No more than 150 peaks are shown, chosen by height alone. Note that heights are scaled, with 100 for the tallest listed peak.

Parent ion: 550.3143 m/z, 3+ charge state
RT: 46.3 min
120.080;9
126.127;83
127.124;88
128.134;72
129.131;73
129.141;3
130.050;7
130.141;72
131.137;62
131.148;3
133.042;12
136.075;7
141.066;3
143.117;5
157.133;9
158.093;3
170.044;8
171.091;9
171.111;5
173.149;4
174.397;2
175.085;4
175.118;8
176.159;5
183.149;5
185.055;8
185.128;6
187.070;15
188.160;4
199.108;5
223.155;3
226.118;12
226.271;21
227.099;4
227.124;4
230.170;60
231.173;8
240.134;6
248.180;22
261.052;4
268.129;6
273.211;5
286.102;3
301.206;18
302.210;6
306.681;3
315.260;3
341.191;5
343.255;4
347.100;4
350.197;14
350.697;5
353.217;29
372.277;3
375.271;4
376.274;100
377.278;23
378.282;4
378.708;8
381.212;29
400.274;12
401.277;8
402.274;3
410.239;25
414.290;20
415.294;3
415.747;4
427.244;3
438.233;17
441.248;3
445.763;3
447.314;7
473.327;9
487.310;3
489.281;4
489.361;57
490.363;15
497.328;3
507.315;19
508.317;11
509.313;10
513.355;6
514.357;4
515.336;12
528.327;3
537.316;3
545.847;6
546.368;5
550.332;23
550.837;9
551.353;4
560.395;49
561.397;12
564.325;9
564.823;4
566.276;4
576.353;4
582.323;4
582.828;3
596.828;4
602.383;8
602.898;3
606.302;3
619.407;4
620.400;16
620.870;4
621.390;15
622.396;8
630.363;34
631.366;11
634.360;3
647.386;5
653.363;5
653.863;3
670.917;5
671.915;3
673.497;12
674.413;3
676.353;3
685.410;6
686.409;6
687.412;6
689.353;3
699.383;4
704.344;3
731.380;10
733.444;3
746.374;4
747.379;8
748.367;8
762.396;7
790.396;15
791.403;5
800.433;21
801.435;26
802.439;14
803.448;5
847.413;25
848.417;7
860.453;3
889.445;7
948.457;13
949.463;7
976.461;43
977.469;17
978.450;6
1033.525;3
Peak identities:
ion	m/z
y1 +K[+229.1629]	376.274
y2 +L	489.361
y3 +A	560.395
b1 +[+229.1629]-A	301.206
b2 +L	414.290
b3 +T	515.336
b4 +D	630.363
b5 +C[+57.0215]	790.396
b6 +G	847.413
b7 +E	976.461
b3-H2O	497.328
a1	273.211
a5	762.396
a7	948.457
int. C[+57.0215]GE	347.100
C(cam) immonium	133.042
cleaved tag	230.170
reporter	126.127
reporter	127.124
reporter	128.134
reporter	129.131
reporter	129.141
reporter	130.141
reporter	131.137
reporter	131.148
cleaved tag iso1	231.173
b1 iso1	302.210
y1 iso1	377.278
y1 iso2	378.282
b2 iso1	415.294
y2 iso1	490.363
y3 iso1	561.397
b4 iso1	631.366
b5 iso1	791.403
b6 iso1	848.417
a7 iso1	949.463
b7 iso1	977.469
Best match: [+229.1629]-ALTDC[+57.0215]GELALK[+229.1629], probability 0.99
PTMs: a TMT 6/10/11-plex tag on the N-terminus, carbamidomethylation on C5 and a TMT 6/10/11-plex tag on K11
Formula: C66[13C]8H127N15[15N]2O22S
Monoisotopic mass: 1647.9271 Da
Precursor error: -3.7 ppm
Intensity explained: 56%
Order not shown by the fragments: none

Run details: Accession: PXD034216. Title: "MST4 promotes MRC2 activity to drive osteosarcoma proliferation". The biological source of the sample is Homo sapiens. Sample conditions: strain: SaOS-2; material: osteosarcoma cells; tmt mix: MST4 overexpression and empty vector control, three replicates each. Digestion was done with trypsin. Instrument used: Orbitrap Fusion. Fragmentation used: HCD.